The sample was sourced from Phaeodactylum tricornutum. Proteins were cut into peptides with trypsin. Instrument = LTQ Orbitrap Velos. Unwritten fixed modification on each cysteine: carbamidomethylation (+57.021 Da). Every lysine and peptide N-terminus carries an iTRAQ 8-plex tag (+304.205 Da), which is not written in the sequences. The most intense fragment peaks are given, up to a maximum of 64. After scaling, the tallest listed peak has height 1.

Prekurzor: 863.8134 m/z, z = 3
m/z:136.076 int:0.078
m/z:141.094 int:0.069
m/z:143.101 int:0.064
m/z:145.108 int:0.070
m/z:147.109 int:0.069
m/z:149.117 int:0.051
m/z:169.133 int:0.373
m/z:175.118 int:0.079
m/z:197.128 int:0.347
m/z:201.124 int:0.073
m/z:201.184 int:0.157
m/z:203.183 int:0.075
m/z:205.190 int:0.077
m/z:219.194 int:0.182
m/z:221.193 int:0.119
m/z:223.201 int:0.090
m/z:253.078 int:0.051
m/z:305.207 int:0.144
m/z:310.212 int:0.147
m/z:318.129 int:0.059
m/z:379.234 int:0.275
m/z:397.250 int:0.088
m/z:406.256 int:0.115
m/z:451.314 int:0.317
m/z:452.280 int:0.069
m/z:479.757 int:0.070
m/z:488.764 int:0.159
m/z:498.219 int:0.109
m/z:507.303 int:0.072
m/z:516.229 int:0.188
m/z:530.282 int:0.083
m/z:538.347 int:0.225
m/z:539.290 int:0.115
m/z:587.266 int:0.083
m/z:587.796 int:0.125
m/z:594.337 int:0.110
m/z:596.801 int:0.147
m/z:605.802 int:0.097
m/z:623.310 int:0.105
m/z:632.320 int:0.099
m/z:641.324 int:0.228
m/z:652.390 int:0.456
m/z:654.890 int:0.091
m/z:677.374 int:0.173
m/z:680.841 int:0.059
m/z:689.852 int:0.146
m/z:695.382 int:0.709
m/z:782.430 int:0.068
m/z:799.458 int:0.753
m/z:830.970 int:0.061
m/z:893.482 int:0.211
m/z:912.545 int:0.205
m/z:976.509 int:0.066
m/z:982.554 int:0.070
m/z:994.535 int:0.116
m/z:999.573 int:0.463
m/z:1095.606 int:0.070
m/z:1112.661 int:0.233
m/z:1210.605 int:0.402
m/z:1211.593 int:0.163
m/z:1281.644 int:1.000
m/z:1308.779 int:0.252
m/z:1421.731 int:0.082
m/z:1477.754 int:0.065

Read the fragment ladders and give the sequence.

From precursor m/z 863.8134 and charge 3+, the neutral mass comes to 2588.418 Da.

y ions: C-terminus first, starting mass water plus a proton (19.018):
y1 451.314: +432.296 = K(+304.21)
y2 538.347: +87.033 = S
y3 652.390: +114.043 = N
y4 799.458: +147.068 = F
y5 912.545: +113.087 = L/I
y6 999.573: +87.028 = S
y7 1112.661: +113.088 = L/I
y9 1308.779: +196.118 = perhaps P + V (order unknown)
Spacing between the final y ion and MH+: 1280.65 = an unresolved gap

Here is the b series, read from the N-terminus and starting from a proton (1.007):
b1 406.256: +405.249 = T with the terminal +304.21
b2 507.303: +101.047 = T
b3 594.337: +87.034 = S
b4 695.382: +101.045 = T
b6 893.482: +198.100 = perhaps P + T (order unknown)
b7 994.535: +101.053 = T
b9 1210.605: +216.070 = perhaps D + T, or E + S (order unknown)
b10 1281.644: +71.039 = A
b12 1477.754: +196.110 = perhaps P + V (order unknown)

Sequence with mass gaps: TTST{198.100}T{216.070}A{196.110}LSLFNSK. Any L could be I.

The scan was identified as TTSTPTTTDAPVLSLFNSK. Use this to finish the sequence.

- PT: calculated 198.100, observed 198.100
- TD: calculated 216.075, observed 216.070
- PV: calculated 196.121, observed 196.110
The whole peptide comes to 2588.416 Da, against 2588.418 measured.

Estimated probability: 0.99
Explained peaks: y1 at 451.31, y2 at 538.35, y3 at 652.39, y4 at 799.46, y5 at 912.55, y6 at 999.57, y7 at 1112.66, y9 at 1308.78, y9²⁺ at 654.89, b1 at 406.26, b2 at 507.30, b3 at 594.34, b4 at 695.38, b6 at 893.48, b7 at 994.54, b9 at 1210.61, b10 at 1281.64, b12 at 1477.75, y4-NH3 at 782.43, y6-NH3 at 982.55, b4-H2O at 677.37, b7-H2O at 976.51, int(PV-CO) at 169.13, int(PV) at 197.13, int(LS) at 201.12, int(PVL) at 310.21, int(TTD) at 318.13, int(PTTTD) at 516.23, int(PTTTDA) at 587.27